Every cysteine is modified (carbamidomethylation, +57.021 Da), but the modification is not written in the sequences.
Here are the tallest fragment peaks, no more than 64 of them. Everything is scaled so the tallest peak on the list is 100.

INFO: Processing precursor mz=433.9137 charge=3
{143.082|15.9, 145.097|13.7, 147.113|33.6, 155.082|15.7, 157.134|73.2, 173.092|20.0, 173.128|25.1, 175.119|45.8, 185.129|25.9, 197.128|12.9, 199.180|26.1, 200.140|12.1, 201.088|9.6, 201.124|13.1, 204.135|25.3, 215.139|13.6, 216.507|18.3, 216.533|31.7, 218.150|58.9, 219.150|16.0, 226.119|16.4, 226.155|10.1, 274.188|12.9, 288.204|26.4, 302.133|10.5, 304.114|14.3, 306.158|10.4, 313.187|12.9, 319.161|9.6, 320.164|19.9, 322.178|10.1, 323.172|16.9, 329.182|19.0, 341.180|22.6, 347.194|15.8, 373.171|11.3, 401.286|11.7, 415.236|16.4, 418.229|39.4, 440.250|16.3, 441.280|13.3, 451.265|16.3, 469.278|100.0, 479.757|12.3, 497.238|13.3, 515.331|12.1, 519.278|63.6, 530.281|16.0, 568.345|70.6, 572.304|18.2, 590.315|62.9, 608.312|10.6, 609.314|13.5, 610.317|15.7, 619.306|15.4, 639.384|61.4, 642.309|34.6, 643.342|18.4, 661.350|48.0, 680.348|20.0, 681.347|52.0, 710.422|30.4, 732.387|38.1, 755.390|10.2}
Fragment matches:
147.113: y1 +K
218.150: y2 +A
347.194: y3 +E
418.229: y4 +A
519.278: y5 +T
590.315: y6 +A
661.350: y7 +A
732.387: y8 +A
226.155: b2 +KP
469.278: b5 +GSV
568.345: b6 +V
639.384: b7 +A
710.422: b8 +A
200.140: y2-H2O
201.124: y2-NH3
329.182: y3-H2O
572.304: y6-H2O
643.342: y7-H2O
451.265: b5-H2O
441.280: a5
143.082: int. AA
145.097: int. AT-CO
155.082: int. PG
173.092: int. AT
201.088: int. AE
302.133: int. TAE
313.187: int. VAAA
341.180: int. PGSV
373.171: int. ATAE
440.250: int. PGSVV
Sequences that fit:
1) KPGSVVAAATAEAK: 99%
Share of listed intensity explained: 56%; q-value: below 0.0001; Protein: Methyl-CpG-binding protein 2 (MECP2, A0AAA9TXS8); Location: 327-340; Taxon: Bos taurus; Precursor neutral mass: 1298.719 Da; Stretches of unproven order: K1-P2, G3-V5

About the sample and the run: Species sampled: Bos taurus. Experimental condition: material: anterior pituitary; time: 21 weeks of age. Proteolytic enzyme: trypsin. The measurements used Q Exactive HF as the mass spectrometer and HCD for fragmentation.